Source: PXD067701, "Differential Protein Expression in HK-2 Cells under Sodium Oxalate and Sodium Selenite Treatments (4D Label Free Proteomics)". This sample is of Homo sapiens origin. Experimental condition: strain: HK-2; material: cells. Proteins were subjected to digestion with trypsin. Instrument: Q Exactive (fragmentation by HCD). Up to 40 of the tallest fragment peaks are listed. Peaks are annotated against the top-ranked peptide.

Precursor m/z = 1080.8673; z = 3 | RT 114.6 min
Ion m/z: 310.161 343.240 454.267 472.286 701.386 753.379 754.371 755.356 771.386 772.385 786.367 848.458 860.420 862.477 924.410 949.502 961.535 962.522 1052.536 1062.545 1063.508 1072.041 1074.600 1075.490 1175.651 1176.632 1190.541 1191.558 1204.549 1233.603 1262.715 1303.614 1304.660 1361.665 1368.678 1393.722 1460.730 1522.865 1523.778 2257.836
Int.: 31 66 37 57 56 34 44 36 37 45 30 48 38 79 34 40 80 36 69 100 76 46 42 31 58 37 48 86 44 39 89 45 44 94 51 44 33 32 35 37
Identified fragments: y3 = 343.240 | y4-H2O = 454.267 | y4 = 472.286 | y13-NH3++ = 753.379 | b16-H2O++ = 786.367 | y7 = 862.477 | b18++ = 924.410 | y8 = 961.535 | y9 = 1074.600 | b11 = 1075.490 | y10 = 1175.651 | b12 = 1204.549 | y11 = 1262.715 | b13 = 1303.614 | y12 = 1393.722
Possible peptides:
1. KPTTDEGTASSEVNATEEMSTLVNYIEPVK | good
PTMs: none | Chemical formula: C137H222N34O54S | Error: +12.6 ppm | Explained intensity: 38% | Bonds covered: 11 of 29 | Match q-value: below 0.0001 | Taxon: Homo sapiens | Neutral mass: 3239.580 Da | Order not fixed by the main ion series: K1-S11, N14-E18, N24-I26, P28-K30